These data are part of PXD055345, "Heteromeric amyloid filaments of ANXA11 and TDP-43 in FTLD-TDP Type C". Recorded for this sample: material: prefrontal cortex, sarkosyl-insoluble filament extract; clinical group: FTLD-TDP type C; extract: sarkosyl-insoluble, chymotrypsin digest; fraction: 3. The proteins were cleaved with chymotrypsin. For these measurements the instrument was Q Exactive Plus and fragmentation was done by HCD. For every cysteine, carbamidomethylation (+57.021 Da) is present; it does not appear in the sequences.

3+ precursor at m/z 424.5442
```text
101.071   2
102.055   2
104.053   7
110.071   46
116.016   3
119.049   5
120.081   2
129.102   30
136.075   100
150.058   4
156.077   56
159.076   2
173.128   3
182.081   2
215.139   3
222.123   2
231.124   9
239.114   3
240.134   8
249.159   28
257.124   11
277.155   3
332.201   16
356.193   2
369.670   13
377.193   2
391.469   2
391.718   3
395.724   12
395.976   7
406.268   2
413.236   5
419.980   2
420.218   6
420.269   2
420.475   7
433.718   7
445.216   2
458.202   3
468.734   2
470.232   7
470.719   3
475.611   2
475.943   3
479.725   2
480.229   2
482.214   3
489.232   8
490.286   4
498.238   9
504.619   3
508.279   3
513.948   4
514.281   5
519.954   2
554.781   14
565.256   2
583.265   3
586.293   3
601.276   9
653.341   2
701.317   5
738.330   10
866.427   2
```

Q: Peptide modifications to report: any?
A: No, none.

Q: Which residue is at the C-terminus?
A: Histidine, i.e. H.

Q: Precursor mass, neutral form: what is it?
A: 1270.611 Da. Working: subtract the proton mass 1.00728 from the m/z, then multiply by 3.

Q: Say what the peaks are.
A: 156.077 (y1); 257.124 (y2); 356.193 (y3); 470.232 (y4); 601.276 (y5); 738.330 (y6); 369.670 (y6++); 866.427 (y7); 433.718 (y7++); 498.238 (y8++); 554.781 (y9++); 277.155 (b2); 239.114 (y2-H2O); 583.265 (y5-H2O); 489.232 (y8-H2O++); 653.341 (b5-H2O); 249.159 (a2); 482.214 (internal HMNV); 102.055 (immonium E); 104.053 (immonium M); 110.071 (immonium H); 136.075 (immonium Y)

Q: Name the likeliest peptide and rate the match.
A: YLEKHMNVTH
Est. probability: 99%

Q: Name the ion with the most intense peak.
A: The ion observed at m/z 136.075 is immonium Y. It represents the immonium ion of tyrosine.